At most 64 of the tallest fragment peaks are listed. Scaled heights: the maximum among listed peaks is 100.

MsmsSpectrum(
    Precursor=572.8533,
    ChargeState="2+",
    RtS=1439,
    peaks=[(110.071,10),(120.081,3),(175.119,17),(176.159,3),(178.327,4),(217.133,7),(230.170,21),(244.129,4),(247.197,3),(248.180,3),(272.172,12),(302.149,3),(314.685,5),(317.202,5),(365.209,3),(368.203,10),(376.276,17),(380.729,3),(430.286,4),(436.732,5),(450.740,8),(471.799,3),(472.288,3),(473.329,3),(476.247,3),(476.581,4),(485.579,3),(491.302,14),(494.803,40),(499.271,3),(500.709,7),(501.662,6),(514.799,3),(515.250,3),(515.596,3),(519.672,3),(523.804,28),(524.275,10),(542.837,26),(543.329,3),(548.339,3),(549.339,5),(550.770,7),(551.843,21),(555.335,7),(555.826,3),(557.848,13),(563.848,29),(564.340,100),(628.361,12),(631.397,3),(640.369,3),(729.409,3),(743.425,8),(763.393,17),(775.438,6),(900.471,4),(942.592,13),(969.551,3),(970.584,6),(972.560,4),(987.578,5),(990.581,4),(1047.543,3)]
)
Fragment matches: 175.119 (y(1) +R) | 472.288 (y(4) +SPI) | 317.202 (b(1) +[TMT6plex]-S) | 430.286 (b(2) +L) | 380.729 (b(5)++ +SRS) | 970.584 (b(7) +PI) | 743.425 (b(5)-NH3) | 942.592 (a(7)) | 563.848 (prec-H2O++) | 564.340 (prec-NH3++) | 230.170 (intact tag)
Hits:
1. [TMT6plex]-SLSRSPIR - 0.95
Modified residues: a TMT 6/10/11-plex tag on the N-terminus
Chemical formula: C46[13C]4H90N15[15N]O14
Precursor mass error: -0.6 ppm
Explained intensity: 35%
Bonds covered: 5 of 7
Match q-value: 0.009
Protein: Titin (Ttn, A2ASS6)
Organism: Mus musculus

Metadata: Sample organism: Mus musculus. The sample: strain: C57BL/6J; material: quadriceps muscle; extract: TiO2 phosphopeptide enrichment (acetyl-lysine flow-through); sex: male; mixed groups: young, aged, aged + Corylin, pooled reference. The enzyme used for digestion was trypsin. These spectra were measured on Orbitrap Fusion Lumos.